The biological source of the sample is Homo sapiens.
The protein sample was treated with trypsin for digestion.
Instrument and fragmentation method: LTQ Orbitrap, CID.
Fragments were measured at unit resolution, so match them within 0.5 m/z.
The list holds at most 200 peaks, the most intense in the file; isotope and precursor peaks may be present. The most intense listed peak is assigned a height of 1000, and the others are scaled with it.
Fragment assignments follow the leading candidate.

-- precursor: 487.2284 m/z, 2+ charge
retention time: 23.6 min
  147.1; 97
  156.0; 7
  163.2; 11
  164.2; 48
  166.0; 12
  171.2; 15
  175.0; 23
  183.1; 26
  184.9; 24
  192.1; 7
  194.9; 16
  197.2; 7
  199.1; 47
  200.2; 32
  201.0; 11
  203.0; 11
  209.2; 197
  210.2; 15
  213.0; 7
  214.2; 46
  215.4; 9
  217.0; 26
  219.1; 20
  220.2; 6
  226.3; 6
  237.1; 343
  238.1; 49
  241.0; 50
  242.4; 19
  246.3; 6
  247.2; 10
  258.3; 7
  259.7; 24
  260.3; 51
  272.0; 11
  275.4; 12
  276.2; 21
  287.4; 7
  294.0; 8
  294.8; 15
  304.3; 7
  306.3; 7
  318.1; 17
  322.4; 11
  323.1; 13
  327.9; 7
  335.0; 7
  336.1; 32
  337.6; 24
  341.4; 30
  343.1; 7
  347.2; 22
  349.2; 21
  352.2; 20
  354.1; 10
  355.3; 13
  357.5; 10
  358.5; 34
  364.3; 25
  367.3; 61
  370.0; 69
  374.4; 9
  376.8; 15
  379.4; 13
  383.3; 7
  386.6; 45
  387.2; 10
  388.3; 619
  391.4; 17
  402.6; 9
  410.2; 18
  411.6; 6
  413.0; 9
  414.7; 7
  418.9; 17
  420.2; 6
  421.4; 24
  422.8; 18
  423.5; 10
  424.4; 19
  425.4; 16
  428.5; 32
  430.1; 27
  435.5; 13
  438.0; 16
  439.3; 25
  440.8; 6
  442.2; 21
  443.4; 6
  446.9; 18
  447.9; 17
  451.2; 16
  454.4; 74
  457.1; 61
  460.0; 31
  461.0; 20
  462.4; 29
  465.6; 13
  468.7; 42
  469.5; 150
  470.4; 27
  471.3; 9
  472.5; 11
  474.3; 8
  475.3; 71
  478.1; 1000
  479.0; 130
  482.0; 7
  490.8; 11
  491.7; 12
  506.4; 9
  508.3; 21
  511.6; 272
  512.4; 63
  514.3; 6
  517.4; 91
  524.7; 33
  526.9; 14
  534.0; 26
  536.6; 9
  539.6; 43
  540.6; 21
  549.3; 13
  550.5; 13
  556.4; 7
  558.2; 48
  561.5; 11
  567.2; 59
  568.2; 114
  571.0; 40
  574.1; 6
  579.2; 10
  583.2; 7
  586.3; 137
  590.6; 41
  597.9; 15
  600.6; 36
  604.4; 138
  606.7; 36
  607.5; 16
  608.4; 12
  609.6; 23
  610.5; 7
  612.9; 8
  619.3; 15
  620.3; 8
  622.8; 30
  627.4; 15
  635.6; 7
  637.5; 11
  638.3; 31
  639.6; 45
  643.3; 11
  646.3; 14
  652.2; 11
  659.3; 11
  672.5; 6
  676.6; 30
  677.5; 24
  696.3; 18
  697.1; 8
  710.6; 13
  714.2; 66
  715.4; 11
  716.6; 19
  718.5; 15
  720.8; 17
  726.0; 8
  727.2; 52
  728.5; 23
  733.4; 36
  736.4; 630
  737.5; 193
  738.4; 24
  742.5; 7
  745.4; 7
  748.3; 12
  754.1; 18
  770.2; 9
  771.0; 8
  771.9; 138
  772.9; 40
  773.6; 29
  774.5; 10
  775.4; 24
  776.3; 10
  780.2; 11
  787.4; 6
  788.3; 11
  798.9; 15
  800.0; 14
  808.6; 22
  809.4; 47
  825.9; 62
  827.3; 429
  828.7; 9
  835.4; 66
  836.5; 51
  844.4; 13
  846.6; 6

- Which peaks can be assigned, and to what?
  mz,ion
478.1,precursor-H2O++
388.3,y_3+
827.3,b_7+
604.4,y_5+
586.3,b_5+ or y_5-H2O+
568.2,b_5-H2O+
147.1,y_1+
517.4,y_4+
370.0,b_3+
714.2,b_6+
457.1,b_4+
260.3,y_2+
809.4,b_7-H2O+
733.4,y_6+

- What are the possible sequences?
  [-17.0265]-QEESEQIK
Estimated probability: 99%
Could also be: -

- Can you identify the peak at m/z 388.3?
  The signal at m/z 388.3 is annotated y_3+: the last 3 residues (QIK), charge 1+.

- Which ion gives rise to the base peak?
  That's precursor-H2O++ at m/z 478.1, in other words the whole peptide after loss of water.

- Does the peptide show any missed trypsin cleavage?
  Count: 0.

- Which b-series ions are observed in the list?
  b3, b4, b6 and b7.